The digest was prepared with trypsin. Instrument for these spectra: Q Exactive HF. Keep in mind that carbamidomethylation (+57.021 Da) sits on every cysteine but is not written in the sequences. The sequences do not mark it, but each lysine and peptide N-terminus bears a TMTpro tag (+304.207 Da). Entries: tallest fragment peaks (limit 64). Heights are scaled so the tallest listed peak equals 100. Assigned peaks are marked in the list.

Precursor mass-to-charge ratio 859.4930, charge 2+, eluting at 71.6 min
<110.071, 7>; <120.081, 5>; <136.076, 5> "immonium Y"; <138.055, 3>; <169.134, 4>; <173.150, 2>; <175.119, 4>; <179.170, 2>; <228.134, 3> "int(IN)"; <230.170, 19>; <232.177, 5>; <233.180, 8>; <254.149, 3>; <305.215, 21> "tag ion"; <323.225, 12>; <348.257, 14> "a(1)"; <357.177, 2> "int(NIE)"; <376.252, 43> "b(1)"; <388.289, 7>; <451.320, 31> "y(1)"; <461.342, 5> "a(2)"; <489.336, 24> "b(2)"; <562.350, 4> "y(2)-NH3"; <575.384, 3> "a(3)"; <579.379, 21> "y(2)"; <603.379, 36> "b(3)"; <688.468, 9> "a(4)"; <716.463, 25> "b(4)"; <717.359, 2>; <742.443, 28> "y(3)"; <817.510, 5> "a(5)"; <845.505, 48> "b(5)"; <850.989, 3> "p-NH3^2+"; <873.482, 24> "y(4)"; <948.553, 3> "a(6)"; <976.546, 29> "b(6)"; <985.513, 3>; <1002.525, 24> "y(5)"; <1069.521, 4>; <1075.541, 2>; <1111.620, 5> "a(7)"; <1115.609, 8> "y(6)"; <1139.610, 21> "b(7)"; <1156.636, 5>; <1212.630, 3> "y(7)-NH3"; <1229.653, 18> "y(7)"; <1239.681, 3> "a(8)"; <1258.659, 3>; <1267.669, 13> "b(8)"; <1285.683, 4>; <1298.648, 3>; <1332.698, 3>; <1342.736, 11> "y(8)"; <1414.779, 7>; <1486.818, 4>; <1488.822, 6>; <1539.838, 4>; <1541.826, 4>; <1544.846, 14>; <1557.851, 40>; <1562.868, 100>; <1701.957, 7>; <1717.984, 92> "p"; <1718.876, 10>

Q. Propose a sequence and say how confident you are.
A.
* AINIEMYQK (confident, 99%)

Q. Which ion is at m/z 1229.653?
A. The ion at m/z 1229.653 is y(7), corresponding to the last 7 residues (NIEMYQK), charge 1+.

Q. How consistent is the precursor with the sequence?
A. Error -0.9 ppm vs. calculated m/z 859.4938.

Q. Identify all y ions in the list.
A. y1, y2, y3, y4, y5, y6, y7 and y8.